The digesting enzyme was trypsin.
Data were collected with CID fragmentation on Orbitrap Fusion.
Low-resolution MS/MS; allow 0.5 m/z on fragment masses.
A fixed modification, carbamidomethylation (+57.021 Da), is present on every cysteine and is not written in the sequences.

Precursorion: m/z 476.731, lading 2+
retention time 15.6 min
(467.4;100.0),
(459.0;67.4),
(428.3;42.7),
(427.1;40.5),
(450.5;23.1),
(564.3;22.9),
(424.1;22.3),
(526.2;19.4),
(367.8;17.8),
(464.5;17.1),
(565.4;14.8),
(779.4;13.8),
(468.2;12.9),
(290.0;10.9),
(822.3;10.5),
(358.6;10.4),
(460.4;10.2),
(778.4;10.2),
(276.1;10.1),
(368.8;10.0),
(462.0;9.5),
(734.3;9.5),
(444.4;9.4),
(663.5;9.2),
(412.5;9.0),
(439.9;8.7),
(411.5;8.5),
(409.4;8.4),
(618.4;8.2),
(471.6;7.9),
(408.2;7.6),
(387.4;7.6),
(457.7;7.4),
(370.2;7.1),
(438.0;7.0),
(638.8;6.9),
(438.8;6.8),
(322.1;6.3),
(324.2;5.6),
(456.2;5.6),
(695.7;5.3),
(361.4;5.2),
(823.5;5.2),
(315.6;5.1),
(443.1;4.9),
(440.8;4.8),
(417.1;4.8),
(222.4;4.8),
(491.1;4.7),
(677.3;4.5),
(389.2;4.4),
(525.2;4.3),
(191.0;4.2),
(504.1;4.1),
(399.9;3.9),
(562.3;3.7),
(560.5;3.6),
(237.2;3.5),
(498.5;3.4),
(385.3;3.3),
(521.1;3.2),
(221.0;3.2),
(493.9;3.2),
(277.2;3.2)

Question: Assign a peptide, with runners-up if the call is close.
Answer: MSGLHHDR (99%)

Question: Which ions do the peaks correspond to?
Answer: 191.0 -> a2; 276.1 -> b3; 290.0 -> y2; 367.8 -> y6(2+); 389.2 -> b4; 411.5 -> y7(2+); 427.1 -> y3; 467.4 -> p-H2O(2+); 526.2 -> b5; 564.3 -> y4; 663.5 -> b6; 677.3 -> y5; 734.3 -> y6; 778.4 -> b7

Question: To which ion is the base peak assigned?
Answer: The ion p-H2O(2+) gives the peak at m/z 467.4; it corresponds to the whole peptide after loss of water.